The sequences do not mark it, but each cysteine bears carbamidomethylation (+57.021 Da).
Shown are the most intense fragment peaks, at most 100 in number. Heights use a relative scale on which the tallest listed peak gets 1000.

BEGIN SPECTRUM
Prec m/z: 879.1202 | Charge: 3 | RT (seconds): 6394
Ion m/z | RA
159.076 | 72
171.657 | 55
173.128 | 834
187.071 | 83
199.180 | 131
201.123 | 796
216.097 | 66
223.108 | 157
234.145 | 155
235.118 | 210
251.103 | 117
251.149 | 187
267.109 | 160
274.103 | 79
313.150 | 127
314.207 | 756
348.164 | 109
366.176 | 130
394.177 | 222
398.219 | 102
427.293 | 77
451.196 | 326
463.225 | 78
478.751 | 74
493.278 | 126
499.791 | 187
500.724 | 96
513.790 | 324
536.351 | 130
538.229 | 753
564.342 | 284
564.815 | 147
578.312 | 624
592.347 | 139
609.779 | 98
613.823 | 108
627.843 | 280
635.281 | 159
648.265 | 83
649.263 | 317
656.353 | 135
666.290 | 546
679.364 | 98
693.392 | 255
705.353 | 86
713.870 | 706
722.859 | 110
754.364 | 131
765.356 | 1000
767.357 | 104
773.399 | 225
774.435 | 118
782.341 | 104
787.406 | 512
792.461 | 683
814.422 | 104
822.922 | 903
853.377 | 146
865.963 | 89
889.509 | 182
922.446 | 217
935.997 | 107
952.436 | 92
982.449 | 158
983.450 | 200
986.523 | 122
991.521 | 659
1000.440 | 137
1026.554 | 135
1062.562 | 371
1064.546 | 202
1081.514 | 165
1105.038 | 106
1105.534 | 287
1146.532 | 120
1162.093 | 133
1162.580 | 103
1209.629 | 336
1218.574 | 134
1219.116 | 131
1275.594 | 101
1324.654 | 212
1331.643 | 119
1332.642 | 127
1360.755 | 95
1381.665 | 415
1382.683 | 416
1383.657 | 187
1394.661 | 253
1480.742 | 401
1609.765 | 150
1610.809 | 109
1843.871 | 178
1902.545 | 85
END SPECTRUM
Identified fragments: {"a(2)": 173.13, "b(2)": 201.12, "internal QS": 216.10, "y(2)": 234.15, "internal PH": 235.12, "internal LH": 251.15, "internal HE": 267.11, "b(3)": 314.21, "internal HEV-H2O": 348.16, "internal HEV": 366.18, "y(3)": 394.18, "b(4)": 427.29, "y(4)": 451.20, "internal LLHE": 493.28, "b(9)++": 513.79, "a(5)": 536.35, "y(5)": 538.23, "b(5)": 564.34, "b(10)++": 578.31, "b(11)++": 627.84, "internal PHEVGD": 635.28, "y(6)-NH3": 649.26, "b(12)++": 656.35, "y(6)": 666.29, "b(6)": 693.39, "b(13)++": 713.87, "y(7)": 765.36, "b(14)++": 787.41, "b(7)": 792.46, "b(15)++": 822.92, "b(8)": 889.51, "y(17)++": 922.45, "b(17)++": 936.00, "y(9)": 991.52, "y(10)": 1062.56, "y(20)++": 1105.04, "y(11)": 1209.63, "y(12)": 1324.65, "y(13)": 1381.67, "y(14)": 1480.74}
What it could be:
1. TVLLHEVPHEVGDFAILVQSGCSK 0.99
PTMs: only the fixed ones
Calculated mass: 2634.3476 Da
Mass error: -3.3 ppm
Measured neutral mass: 2634.339 Da
Specificity: one end was not made by the enzyme
Order not fixed by the main ion series: T1-V2, S23-K24

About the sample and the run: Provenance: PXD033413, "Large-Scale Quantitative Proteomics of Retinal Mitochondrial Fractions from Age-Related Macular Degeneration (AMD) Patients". The material is from Homo sapiens. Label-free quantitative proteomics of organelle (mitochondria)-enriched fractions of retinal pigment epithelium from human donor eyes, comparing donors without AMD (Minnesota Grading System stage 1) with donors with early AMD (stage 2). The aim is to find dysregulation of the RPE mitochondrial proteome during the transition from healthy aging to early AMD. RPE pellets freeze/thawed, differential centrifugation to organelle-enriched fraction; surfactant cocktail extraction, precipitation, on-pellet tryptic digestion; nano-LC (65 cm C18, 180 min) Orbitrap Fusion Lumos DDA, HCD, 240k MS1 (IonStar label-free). Recorded for this sample: material: retinal pigment epithelium, organelle-enriched fraction; clinical group: early AMD (Minnesota Grading System stage 2). The sample was digested using trypsin. These spectra were measured on Orbitrap Fusion Lumos.